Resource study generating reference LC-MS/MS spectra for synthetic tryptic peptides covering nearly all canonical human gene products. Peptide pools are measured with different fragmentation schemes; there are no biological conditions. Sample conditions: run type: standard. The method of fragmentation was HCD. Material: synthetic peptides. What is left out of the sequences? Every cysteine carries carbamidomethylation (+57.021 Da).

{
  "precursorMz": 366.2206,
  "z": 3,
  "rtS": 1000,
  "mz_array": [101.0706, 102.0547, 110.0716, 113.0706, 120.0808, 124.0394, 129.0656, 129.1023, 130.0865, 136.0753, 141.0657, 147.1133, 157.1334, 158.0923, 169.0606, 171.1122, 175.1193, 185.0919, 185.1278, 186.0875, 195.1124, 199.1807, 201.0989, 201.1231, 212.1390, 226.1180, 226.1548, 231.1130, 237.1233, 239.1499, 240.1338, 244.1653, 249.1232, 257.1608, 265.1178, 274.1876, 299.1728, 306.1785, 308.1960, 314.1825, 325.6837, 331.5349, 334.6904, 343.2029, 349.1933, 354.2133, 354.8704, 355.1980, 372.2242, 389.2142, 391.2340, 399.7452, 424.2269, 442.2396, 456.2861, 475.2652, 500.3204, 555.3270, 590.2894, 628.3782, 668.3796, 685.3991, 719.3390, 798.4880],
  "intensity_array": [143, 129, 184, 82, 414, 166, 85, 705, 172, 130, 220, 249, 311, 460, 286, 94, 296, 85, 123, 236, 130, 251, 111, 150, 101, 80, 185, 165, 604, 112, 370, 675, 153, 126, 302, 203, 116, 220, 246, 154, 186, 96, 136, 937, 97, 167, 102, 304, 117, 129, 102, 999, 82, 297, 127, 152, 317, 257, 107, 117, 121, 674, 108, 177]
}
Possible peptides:
#1 NAILGQKQPK - firm, 99%
PTMs: none; Elemental formula: C48H85N15O14; Matched intensity: 60%; Precursor neutral mass: 1095.640 Da
Peak annotations: 101.0706 immonium Q; 129.1023 y1-H2O; 130.0865 y1-NH3; 147.1133 y1; 157.1334 int AI-CO; 158.0923 a2; 169.0606 b2-NH3; 171.1122 int LG; 185.1278 int AI; 186.0875 b2; 226.1180 int QP; 226.1548 y2-H2O; 244.1653 y2; 257.1608 int QK; 299.1728 b3; 306.1785 y5-NH3++; 314.1825 int GQK; 334.6904 y6-NH3++; 343.2029 y6++; 354.2133 b7-H2O++; 355.1980 y3-NH3; 372.2242 y3; 391.2340 y7-NH3++; 399.7452 y7++; 442.2396 int GQKQ; 456.2861 y8++; 500.3204 y4; 628.3782 y5; 668.3796 y6-NH3; 685.3991 y6; 798.4880 y7